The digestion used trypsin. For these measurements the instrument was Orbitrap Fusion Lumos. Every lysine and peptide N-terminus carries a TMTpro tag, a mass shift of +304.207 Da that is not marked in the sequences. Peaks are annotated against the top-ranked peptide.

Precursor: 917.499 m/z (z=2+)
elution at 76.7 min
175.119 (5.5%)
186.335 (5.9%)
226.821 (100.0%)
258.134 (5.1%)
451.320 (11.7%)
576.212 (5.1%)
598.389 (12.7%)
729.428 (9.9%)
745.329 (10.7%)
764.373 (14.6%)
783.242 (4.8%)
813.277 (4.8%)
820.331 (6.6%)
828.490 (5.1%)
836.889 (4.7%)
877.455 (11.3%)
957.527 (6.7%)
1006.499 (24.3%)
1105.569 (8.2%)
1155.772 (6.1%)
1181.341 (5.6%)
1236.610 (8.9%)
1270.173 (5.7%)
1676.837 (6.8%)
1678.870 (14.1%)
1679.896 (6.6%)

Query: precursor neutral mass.
It is 1832.983 Da, since (m/z − 1.00728) × 2 gives that value.

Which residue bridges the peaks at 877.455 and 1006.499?
The interval measures 129.044 and matches glutamate (E), residue mass 129.043.

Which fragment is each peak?
y1 = 451.320, y2 = 598.389, y3 = 729.428, b4 = 764.373, y4 = 828.490, b5 = 877.455, b6 = 1006.499, b7 = 1105.569, b8 = 1236.610

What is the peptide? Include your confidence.
SNEEIEVMFK
P(correct): 99%
Next best: none